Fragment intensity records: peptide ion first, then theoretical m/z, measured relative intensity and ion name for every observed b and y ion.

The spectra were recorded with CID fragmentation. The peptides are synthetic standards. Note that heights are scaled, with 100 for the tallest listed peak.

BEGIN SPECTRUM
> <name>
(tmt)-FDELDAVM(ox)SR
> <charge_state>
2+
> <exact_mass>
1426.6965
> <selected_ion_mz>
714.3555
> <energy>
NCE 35
mass/charge	abundance (%)	Ion
262.1510	1	y2
377.2386	5	b1
492.2656	37	b2
579.2919	55	y5
621.3082	13	b3
694.3188	3	y6
734.3922	5	b4
807.4029	7	y7
849.4192	100	b5
920.4563	11	b6
936.4455	19	y8
1019.5247	16	b7
1051.4724	5	y9
1166.5601	3	b8
1253.5922	2	b9
END SPECTRUM

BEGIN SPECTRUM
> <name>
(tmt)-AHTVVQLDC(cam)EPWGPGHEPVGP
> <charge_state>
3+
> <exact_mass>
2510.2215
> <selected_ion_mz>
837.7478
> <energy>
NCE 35
mass/charge	abundance (%)	Ion
369.2133	10	y4
433.2583	17	b6^2+
489.8003	17	b7^2+
498.2558	3	y5
539.3139	3	b3
547.3138	22	b8^2+
565.2749	21	y11^2+
627.3291	19	b9^2+
629.7962	3	y12^2+
635.3148	3	y6
638.3823	12	b4
692.3362	97	y7
709.8115	7	y13^2+
737.4507	14	b5
740.3768	28	b11^2+
767.3250	3	y14^2+
789.3890	28	y8
823.8670	5	y15^2+
846.4105	26	y9
861.9272	59	b13^2+
865.5093	7	b6
887.8963	3	y16^2+
910.4536	2	b14^2+
937.4305	3	y17^2+
938.9643	5	b15^2+
978.5934	9	b7
1007.4938	10	b16^2+
1032.4897	3	y10
1072.0150	71	b17^2+
1093.6204	12	b8
1120.5414	3	b18^2+
1129.5425	33	y11
1170.0757	100	b19^2+
1198.5864	28	b20^2+
1253.6510	2	b9
1258.5851	3	y12
1382.6936	19	b10
1418.6157	5	y13
1533.6427	3	y14
END SPECTRUM

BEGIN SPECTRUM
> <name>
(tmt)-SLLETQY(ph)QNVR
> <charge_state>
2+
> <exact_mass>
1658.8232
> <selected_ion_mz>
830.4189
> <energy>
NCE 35
mass/charge	abundance (%)	Ion
274.1874	5	y2
317.2022	37	b1
388.2303	12	y3
430.2863	60	b2
444.1922	8	y6^2+
516.2889	18	y4
543.3704	69	b3
559.2373	4	y8^2+
615.7794	58	y9^2+
672.4130	100	b4
759.3185	38	y5
773.4606	83	b5
887.3771	8	y6
901.5192	30	b6
988.4248	89	y7
1117.4674	19	y8
1144.5488	16	b7
1230.5514	41	y9
1272.6074	9	b8
1343.6355	22	y10
1386.6504	16	b9
1485.7188	48	b10
END SPECTRUM

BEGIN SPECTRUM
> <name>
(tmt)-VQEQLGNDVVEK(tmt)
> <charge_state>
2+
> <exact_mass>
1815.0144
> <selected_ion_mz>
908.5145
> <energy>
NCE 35
mass/charge	abundance (%)	Ion
329.2386	22	b1
376.2757	40	y1
457.2972	24	b2
505.3183	42	y2
586.3398	44	b3
604.3867	37	y3
703.4551	94	y4
714.3984	60	b4
818.4821	17	y5
827.4824	54	b5
884.5039	15	b6
932.5250	13	y6
989.5465	74	y7
998.5468	15	b7
1102.6306	41	y8
1113.5737	100	b8
1212.6422	42	b9
1230.6891	21	y9
1311.7106	34	b10
1359.7317	18	y10
1440.7532	39	b11
1487.7903	24	y11
END SPECTRUM

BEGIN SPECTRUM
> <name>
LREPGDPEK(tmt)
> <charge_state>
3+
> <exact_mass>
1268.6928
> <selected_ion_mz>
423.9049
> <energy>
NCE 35
mass/charge	abundance (%)	Ion
301.6892	100	y3^2+
334.6718	12	b6^2+
359.2027	2	y4^2+
376.2757	8	y1
383.1981	1	b7^2+
447.7194	9	b8^2+
505.3183	3	y2
553.3093	1	b5
602.3711	5	y3
668.3362	31	b6
END SPECTRUM

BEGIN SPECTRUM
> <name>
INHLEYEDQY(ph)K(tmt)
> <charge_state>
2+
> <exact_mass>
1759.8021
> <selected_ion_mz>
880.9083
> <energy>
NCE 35
mass/charge	abundance (%)	Ion
304.1635	1	b5^2+
365.1932	15	b3
376.2757	18	y1
450.2165	2	b7^2+
478.2773	11	b4
577.7521	3	y6^2+
607.3198	23	b5
619.3054	15	y2
642.2734	3	y7^2+
693.2741	2	b10^2+
698.8154	3	y8^2+
747.3640	5	y3
767.3448	94	y9^2+
770.3832	24	b6
824.3663	23	y10^2+
862.3909	100	y4
899.4258	17	b7
991.4335	9	y5
1014.4527	22	b8
1142.5112	8	b9
1154.4968	54	y6
1283.5394	15	y7
1385.5409	7	b10
1396.6235	18	y8
1533.6824	1	y9
END SPECTRUM

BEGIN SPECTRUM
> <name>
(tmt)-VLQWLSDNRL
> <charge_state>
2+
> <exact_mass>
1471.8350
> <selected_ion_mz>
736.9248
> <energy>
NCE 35
mass/charge	abundance (%)	Ion
288.2030	1	y2
302.6561	1	y5^2+
329.2386	18	b1
402.2459	81	y3
442.3227	15	b2
517.2729	2	y4
570.3813	27	b3
604.3049	9	y5
671.3774	33	b9^2+
717.3890	9	y6
756.4606	18	b4
869.5446	23	b5
903.4683	14	y7
956.5767	8	b6
1031.5269	13	y8
1071.6036	100	b7
1144.6110	23	y9
1185.6465	3	b8
END SPECTRUM

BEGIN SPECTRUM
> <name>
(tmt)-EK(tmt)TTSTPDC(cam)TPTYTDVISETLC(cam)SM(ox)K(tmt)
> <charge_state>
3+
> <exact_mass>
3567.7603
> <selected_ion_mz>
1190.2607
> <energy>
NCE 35
mass/charge	abundance (%)	Ion
376.2757	18	y1
492.7564	3	y6^2+
553.8265	6	b6^2+
602.3529	3	b7^2+
610.3431	12	y3
657.3358	3	y9^2+
659.8664	35	b8^2+
716.4707	6	b2
739.8817	9	b9^2+
764.3834	3	y11^2+
770.3738	26	y4
790.4055	35	b10^2+
814.9073	6	y12^2+
817.5184	12	b3
838.9319	3	b11^2+
883.4579	18	y5
889.4557	15	b12^2+
896.4390	18	y13^2+
918.5660	6	b4
946.9628	9	y14^2+
970.9874	21	b13^2+
984.5056	35	y6
995.4891	18	y15^2+
1005.5981	15	b5
1021.5112	21	b14^2+
1046.0131	18	y16^2+
1079.0248	50	b15^2+
1106.6458	26	b6
1113.5481	15	y7
1126.0283	82	y17^2+
1128.5590	100	b16^2+
1200.5802	26	y8
1203.6985	6	b7
1228.6169	9	b18^2+
1232.0682	6	y19^2+
1282.5920	9	y20^2+
1293.1383	15	b19^2+
1313.6642	24	y9
1318.7255	15	b8
1326.1080	6	y21^2+
1343.6621	12	b20^2+
1376.6318	9	y22^2+
1400.2041	9	b21^2+
1412.7327	18	y10
1478.7561	6	b9
1480.2195	15	b22^2+
1523.7355	6	b23^2+
1527.7596	12	y11
1579.8038	24	b10
1605.7847	9	y24^2+
1628.8073	6	y12
1777.9043	3	b12
1791.8706	3	y13
1940.9675	3	b13
1989.9711	3	y15
END SPECTRUM